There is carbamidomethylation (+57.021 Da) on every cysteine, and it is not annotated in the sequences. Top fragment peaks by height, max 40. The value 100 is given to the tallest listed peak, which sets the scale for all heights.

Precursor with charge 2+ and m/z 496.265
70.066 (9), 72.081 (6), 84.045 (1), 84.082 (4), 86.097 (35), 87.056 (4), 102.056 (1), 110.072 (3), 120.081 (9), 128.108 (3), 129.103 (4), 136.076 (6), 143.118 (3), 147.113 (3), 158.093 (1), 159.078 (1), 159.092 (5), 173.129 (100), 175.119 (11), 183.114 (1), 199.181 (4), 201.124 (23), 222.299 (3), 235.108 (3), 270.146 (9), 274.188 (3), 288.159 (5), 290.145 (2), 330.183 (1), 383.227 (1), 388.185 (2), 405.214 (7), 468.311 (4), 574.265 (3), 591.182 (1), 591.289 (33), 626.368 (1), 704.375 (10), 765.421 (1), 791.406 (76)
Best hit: SISIN(+0.98)LMGR
Reliability: good
Runners-up: -
Explained intensity: 76% | Cleavages seen: 4 of 8 | Order not shown by the fragments: S1-I2, N5-G8
Matched peaks:
imm. L/I 86.097
y(1)-NH3 158.093
a(2) 173.129
y(1) 175.119
b(2)-H2O 183.114
b(2) 201.124
b(3)-H2O 270.146
b(3) 288.159
b(4)-H2O 383.227
y(5)-NH3 574.265
y(5) 591.289
y(6) 704.375
y(7) 791.406

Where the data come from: The material is from Sordaria macrospora. Peptides were generated by digestion with trypsin. The measurements were made on Q Exactive HF. Multiply charged fragments may be listed at their singly charged m/z, since the data were charge-deconvoluted.